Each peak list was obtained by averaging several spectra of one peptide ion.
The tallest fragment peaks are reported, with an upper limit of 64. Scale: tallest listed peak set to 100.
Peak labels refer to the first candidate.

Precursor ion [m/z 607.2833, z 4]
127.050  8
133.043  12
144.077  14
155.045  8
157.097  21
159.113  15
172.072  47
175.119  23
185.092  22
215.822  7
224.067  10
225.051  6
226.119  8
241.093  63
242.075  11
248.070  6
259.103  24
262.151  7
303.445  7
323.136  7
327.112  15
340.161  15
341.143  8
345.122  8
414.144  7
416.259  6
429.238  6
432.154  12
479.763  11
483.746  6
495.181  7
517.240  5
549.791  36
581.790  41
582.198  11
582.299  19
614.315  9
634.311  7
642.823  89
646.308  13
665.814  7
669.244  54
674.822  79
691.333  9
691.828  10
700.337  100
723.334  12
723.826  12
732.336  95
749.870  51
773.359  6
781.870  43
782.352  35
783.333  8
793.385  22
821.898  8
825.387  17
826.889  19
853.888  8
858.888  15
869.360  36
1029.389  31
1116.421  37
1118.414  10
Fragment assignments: 175.12 is y1; 416.26 is y4; 429.24 is y8++; 479.76 is y9++; 581.79 is y11++; 646.31 is y12++; 674.82 is y13++; 732.34 is y14++; 781.87 is y15++; 825.39 is y16++; 853.89 is y17++; 549.79 is y11-CH4SO++; 614.32 is y12-CH4SO++; 642.82 is y13-CH4SO++; 665.81 is y13-H2O++; 700.34 is y14-CH4SO++; 723.33 is y14-H2O++; 723.83 is y14-NH3++; 749.87 is y15-CH4SO++; 773.36 is y15-NH3++; 793.39 is y16-CH4SO++; 821.90 is y17-CH4SO++; 582.30 is y11++ isotope
Possible identities:
1. QYQGKN[Deamidated]GSVDGEGM[Oxidation]TNNGRGALR (99%)
Modifications: deamidation on N6 and oxidation on M14; Formula: C96H156N34O38S; Theoretical neutral mass: 2425.1040 Da; Explained intensity: 52%; Backbone bonds with an ion: 11 of 22; Order not fixed by the main ion series: Q1-N6, G13-M14, N16-R19, G20-L22

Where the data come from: Organism: Escherichia coli. How were the ions fragmented? By HCD.